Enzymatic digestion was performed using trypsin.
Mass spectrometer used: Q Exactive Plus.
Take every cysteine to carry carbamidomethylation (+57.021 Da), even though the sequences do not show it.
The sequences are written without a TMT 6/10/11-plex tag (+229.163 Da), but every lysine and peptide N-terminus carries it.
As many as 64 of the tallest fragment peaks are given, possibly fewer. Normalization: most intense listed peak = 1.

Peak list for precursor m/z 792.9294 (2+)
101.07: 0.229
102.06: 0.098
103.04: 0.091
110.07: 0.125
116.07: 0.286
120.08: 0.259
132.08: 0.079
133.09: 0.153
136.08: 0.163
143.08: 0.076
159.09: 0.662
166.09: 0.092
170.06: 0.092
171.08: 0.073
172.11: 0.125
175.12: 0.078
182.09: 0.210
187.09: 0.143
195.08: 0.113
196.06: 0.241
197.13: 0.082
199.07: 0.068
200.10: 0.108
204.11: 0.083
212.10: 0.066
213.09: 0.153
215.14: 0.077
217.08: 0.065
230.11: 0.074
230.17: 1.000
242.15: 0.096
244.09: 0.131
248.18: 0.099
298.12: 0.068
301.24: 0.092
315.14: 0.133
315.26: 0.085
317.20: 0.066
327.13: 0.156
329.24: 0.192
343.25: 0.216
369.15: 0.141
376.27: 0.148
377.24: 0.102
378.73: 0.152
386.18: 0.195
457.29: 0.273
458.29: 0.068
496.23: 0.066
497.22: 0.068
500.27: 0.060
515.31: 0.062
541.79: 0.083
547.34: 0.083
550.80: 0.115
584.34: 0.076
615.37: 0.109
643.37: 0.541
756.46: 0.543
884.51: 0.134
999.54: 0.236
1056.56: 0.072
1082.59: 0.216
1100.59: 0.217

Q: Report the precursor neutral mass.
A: (m/z − 1.00728) × 2 = 1583.844 Da.

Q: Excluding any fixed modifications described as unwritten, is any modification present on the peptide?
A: Modifications to report: none.

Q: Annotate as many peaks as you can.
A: 116.07 [y1 +P], 230.11 [y2 +N], 329.24 [b1 +V], 457.29 [b2 +Q], 643.37 [b3 +W], 756.46 [b4 +I], 884.51 [b5 +Q], 999.54 [b6 +D], 1100.59 [b7 +T], 212.10 [y2-H2O], 213.09 [y2-NH3], 1082.59 [b7-H2O], 301.24 [a1], 101.07 [Q immonium], 159.09 [W immonium], 230.17 [intact tag]

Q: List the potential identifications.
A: VQWIQDTIAANP (prob. 99%)